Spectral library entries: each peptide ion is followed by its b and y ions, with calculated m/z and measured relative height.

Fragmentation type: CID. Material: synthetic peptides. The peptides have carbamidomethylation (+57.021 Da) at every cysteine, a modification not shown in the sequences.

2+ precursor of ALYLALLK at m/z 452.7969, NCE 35
185.128:22 <b2>
260.197:2 <y2>
348.192:8 <b3>
360.736:6 <y6^2+>
373.281:2 <y3>
417.278:2 <y7^2+>
444.318:10 <y4>
461.276:2 <b4>
532.313:2 <b5>
557.402:13 <y5>
645.397:2 <b6>
720.465:100 <y6>
758.481:4 <b7>

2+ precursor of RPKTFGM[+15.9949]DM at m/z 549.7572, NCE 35
254.161:37 <b2>
265.085:6 <y2>
382.256:9 <b3>
412.121:2 <y3>
417.718:6 <b7^2+>
423.180:3 <y7^2+>
469.142:3 <y4>
471.707:2 <y8^2+>
475.232:100 <b8^2+>
483.304:8 <b4>
616.211:7 <y5>
630.372:10 <b5>
687.394:6 <b6>
717.258:7 <y6>
834.429:7 <b7>
845.353:30 <y7>
942.406:3 <y8>
949.456:2 <b8>

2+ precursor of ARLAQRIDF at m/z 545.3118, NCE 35
228.146:2 <b2>
281.113:2 <y2>
348.717:8 <b6^2+>
405.259:4 <b7^2+>
412.267:2 <b4>
462.772:100 <b8^2+>
678.357:1 <y5>
749.394:3 <y6>
862.478:7 <y7>

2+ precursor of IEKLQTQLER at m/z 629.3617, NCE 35
243.134:5 <b2>
304.162:5 <y2>
323.680:3 <y5^2+>
371.229:8 <b3>
387.709:1 <y6^2+>
417.246:7 <y3>
444.251:2 <y7^2+>
484.313:27 <b4>
508.298:100 <y8^2+>
542.306:2 <b9^2+>
545.304:9 <y4>
572.820:16 <y9^2+>
612.372:25 <b5>
646.352:27 <y5>
713.419:5 <b6>
774.410:57 <y6>
841.478:6 <b7>
887.495:60 <y7>
954.562:4 <b8>
1015.589:16 <y8>
1083.604:31 <b9>
1144.632:2 <y9>

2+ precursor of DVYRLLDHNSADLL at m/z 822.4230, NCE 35
506.764:2 <b8^2+>
534.267:4 <b4>
555.793:1 <y10^2+>
563.786:7 <b9^2+>
607.302:8 <b10^2+>
632.325:2 <y6>
633.844:7 <y11^2+>
642.820:8 <b11^2+>
647.351:4 <b5>
700.334:100 <b12^2+>
715.375:4 <y12^2+>
756.876:74 <b13^2+>
760.435:20 <b6>
764.910:8 <y13^2+>
769.384:18 <y7>
875.462:29 <b7>
884.411:8 <y8>
997.495:1 <y9>
1012.521:14 <b8>
1110.579:1 <y10>
1126.564:6 <b9>